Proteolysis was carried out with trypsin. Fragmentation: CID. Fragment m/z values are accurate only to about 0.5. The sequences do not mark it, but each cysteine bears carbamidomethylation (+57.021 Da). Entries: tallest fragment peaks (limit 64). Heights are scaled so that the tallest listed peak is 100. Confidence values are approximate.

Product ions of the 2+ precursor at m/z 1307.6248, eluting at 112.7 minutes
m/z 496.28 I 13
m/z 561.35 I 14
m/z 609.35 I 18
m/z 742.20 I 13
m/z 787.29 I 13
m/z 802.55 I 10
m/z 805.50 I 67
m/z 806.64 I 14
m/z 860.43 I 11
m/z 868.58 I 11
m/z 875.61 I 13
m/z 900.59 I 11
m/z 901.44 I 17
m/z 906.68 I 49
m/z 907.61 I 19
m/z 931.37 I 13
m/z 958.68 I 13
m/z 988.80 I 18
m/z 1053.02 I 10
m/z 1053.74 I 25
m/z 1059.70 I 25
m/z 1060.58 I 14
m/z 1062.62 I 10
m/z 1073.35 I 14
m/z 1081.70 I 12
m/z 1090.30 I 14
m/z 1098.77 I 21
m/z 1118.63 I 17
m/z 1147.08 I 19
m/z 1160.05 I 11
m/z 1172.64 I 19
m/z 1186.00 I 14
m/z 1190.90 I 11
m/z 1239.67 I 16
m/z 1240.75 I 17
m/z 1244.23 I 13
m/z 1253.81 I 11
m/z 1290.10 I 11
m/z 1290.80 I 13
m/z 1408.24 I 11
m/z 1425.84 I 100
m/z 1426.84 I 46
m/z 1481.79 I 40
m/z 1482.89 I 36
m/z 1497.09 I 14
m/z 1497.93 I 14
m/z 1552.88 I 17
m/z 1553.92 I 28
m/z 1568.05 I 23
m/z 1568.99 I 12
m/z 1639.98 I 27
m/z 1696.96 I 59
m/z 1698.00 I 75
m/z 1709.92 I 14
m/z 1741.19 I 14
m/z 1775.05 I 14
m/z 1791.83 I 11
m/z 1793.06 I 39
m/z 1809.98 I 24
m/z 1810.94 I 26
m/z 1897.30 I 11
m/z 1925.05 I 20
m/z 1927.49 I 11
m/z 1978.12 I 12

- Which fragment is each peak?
  496.28 = y4, 609.35 = y5 +I, 906.68 = y8 +TPV, 1053.74 = y9 +F, 1239.67 = y10 +W, 1481.79 = y13 +GGQ, 1552.88 = y14 +A, 1639.98 = y15 +S, 1696.96 = y16 +G, 1062.62 = b11, 900.59 = b9-H2O, 901.44 = b9-NH3, 958.68 = b10-NH3, 1172.64 = b13-H2O, 1978.12 = a20, 805.50 = b8 or y7, 1793.06 = y17-NH3 or b18-NH3, 1809.98 = y17 or b18, 907.61 = y8 13C, 1482.89 = y13 13C, 1698.00 = y16 13C

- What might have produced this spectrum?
  GATCTISNIGSAGGQWFTPVINHPE (99%)

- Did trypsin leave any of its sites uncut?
  The peptide contains none.

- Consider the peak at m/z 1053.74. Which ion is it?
  That peak, m/z 1053.74, is y9: the last 9 residues (FTPVINHPE), charge 1+.